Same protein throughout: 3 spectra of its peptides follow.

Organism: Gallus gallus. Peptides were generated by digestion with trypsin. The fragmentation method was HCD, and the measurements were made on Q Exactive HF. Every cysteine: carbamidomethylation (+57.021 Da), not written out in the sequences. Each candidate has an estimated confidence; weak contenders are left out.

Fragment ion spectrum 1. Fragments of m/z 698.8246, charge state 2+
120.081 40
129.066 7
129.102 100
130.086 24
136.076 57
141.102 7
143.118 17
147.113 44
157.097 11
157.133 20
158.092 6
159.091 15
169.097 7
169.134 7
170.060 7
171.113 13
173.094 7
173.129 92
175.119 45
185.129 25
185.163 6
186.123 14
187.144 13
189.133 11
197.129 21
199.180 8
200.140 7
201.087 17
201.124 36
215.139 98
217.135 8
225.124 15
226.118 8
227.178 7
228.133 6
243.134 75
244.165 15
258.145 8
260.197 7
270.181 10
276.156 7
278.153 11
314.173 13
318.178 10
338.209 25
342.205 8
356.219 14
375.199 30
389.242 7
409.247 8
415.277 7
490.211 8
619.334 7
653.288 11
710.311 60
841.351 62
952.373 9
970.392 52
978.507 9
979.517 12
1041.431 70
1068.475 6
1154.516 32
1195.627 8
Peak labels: y1 175.119, y3 375.199, y5 653.288, y6 710.311, y7 841.351, y8 970.392, y9 1041.431, y10 1154.516, b2 243.134, b3 356.219, y1-NH3 158.092, b2-H2O 225.124, b3-H2O 338.209, b4-H2O 409.247, a2 215.139, int. LA-CO 157.133, int. AE-CO 173.094, int. LA 185.129, int. LL-CO 199.180, int. AE 201.087, int. LL 227.178, int. LAE 314.173, Imm-Y 136.076
Candidates: {"ELLAEMGYDAER": "high, 99%"}

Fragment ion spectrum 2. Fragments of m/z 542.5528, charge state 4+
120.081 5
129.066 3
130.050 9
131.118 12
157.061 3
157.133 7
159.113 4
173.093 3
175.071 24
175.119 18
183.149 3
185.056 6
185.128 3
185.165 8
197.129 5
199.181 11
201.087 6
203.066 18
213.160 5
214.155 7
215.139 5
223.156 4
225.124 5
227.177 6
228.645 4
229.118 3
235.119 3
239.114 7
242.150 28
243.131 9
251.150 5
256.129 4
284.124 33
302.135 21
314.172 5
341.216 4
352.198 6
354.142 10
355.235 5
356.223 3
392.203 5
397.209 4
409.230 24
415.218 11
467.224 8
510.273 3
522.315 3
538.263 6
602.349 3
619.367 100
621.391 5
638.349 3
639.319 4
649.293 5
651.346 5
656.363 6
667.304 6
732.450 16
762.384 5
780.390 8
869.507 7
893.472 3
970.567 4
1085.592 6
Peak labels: y1 175.119, y3 409.230, y4 522.315, y5 619.367, y6 732.450, y7 869.507, y9 1085.592, b2 203.066, b3 302.135, b4 415.218, b6 656.363, y3-NH3 392.203, b2-H2O 185.056, b3-H2O 284.124, b4-H2O 397.209, b6-H2O 638.349, a2 175.071, int. AI-CO 157.133, int. EA-CO 173.093, int. AI 185.128, int. VL-CO 185.165, int. LL-CO 199.181, int. EA 201.087, int. VL 213.160, int. LQ-CO 214.155, int. HI-CO 223.156, int. LL 227.177, int. ID 229.118, int. PH 235.119, int. TH 239.114, int. LQ 242.150, int. HI 251.150, int. LEA 314.172, int. VLQ 341.216, int. THI 352.198, int. DTH 354.142, int. LQL 355.235, int. IDTH 467.224
Candidates: {"DSVLQLLEAIDTHIPLPHR": "high, 99%"}

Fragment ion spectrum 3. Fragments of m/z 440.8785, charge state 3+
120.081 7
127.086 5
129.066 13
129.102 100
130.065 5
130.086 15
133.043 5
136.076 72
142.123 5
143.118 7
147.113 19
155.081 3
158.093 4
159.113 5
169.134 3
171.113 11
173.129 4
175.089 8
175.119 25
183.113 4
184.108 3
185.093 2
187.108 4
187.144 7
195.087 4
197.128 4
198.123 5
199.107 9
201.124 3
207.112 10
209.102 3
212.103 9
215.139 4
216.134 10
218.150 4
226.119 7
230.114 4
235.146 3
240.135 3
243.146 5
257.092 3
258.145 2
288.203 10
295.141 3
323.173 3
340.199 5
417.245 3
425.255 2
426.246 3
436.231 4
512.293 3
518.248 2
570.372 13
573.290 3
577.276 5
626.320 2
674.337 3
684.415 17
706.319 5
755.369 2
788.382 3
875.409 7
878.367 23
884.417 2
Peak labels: y1 175.119, y2 288.203, y3 417.245, y4 577.276, y5 706.319, y7 878.367, b2 129.066, y1-NH3 158.093, b5-H2O 425.255, Imm-C(cam) 133.043
Candidates: {"GAVSKGDECELR": "high, 99%"}

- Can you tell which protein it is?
  Elongation factor Tu, mitochondrial (TUFM, P84172).

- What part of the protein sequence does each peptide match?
  ELLAEMGYDAER (191-202), DSVLQLLEAIDTHIPLPHR (224-242), GAVSKGDECELR (272-283).

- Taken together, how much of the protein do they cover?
  43 out of 352 residues (12%).